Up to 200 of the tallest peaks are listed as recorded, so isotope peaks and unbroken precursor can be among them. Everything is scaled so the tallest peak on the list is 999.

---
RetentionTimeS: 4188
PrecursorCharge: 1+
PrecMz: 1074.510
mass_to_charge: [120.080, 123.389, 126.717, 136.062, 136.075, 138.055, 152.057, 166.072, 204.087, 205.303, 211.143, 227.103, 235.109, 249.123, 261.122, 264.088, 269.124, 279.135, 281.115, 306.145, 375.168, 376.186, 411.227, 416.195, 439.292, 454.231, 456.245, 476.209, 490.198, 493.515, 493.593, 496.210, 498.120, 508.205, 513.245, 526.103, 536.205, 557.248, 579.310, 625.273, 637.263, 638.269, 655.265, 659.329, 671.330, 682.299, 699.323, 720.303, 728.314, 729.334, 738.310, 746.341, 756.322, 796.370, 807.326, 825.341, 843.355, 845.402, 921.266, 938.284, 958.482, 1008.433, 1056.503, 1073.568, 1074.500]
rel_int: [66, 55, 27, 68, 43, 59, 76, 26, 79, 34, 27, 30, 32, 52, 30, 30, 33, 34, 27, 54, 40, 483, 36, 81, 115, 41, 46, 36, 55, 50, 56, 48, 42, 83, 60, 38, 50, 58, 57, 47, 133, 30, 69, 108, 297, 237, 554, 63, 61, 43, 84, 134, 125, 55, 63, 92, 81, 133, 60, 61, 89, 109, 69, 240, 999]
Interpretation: FPGNPWPPY
Estimated confidence: 0.99
Theoretical neutral mass: 1073.4971 Da; Matched intensity: 52%; Backbone bonds with an ion: 4 of 8; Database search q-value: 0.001; Protein: E3 ubiquitin-protein ligase UBR3 (UBR3, Q6ZT12); Organism: Homo sapiens
Assigned peaks: [(279.135, "y_2+"), (376.186, "y_3+"), (659.329, "y_5+"), (416.195, "b_4+"), (513.245, "b_5+"), (699.323, "b_6+"), (796.370, "b_7+"), (261.122, "y_2-H2O+"), (756.322, "y_6-NH3+"), (496.210, "b_5-NH3+"), (682.299, "b_6-NH3+"), (671.330, "a_6+"), (1056.503, "parent-H2O+"), (1074.500, "parent+"), (269.124, "int(PGN)"), (120.080, "imm F"), (136.075, "imm Y")]

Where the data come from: The sample was obtained from Homo sapiens. Sample conditions: strain: C1R.B*35:01; material: B-lymphoblastoid cells; genotype: transfected with HLA-B*35:01; treatment: uninfected; extract: HLA class I peptides immunopurified with W6/32 antibody; fraction: pool 6. Enzyme field: none; sample not digested. The instrument in this experiment was Q Exactive.